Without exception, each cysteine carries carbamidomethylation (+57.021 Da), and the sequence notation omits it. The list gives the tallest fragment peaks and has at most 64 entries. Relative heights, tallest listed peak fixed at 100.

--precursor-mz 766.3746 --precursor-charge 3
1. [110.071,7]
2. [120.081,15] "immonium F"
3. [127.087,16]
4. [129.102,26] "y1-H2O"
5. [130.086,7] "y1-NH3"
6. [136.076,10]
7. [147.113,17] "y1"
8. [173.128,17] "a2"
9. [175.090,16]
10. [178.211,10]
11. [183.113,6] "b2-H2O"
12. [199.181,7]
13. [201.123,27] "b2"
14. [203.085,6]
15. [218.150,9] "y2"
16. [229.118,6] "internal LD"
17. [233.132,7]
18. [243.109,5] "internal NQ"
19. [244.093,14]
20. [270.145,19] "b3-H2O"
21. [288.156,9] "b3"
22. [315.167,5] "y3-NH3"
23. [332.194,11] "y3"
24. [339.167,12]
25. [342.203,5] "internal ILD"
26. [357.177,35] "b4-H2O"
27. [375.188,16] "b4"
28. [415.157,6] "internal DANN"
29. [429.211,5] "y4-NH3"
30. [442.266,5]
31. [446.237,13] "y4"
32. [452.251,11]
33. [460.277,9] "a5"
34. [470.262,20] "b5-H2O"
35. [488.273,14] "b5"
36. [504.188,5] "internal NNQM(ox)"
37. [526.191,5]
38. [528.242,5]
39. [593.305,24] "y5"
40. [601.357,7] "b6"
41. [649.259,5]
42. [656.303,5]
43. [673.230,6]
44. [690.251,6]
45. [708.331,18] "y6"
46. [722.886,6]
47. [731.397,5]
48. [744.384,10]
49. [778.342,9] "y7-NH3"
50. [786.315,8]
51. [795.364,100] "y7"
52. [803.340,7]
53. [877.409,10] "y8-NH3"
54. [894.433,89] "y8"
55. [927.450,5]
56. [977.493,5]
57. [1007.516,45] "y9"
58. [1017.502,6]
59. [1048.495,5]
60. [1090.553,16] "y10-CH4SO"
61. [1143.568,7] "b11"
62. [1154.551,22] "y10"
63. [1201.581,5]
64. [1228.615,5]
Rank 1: ISSSILDANNQM(ox)IVSDFNNAK - firm
PTMs: oxidation on M12
Formula: C96H157N27O36S
Explained intensity: 75%
Bonds covered: 15 of 20
Residues the ladder does not order: I1-S2, D7-Q11

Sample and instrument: The sample analysed here came from Borreliella burgdorferi. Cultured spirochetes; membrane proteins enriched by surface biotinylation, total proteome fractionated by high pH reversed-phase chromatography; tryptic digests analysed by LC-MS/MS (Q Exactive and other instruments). Conditions of this sample: run type: fraction series; strain: B31-5A4; extract: total proteome, high pH reversed-phase fractionation; fraction: fraction 4.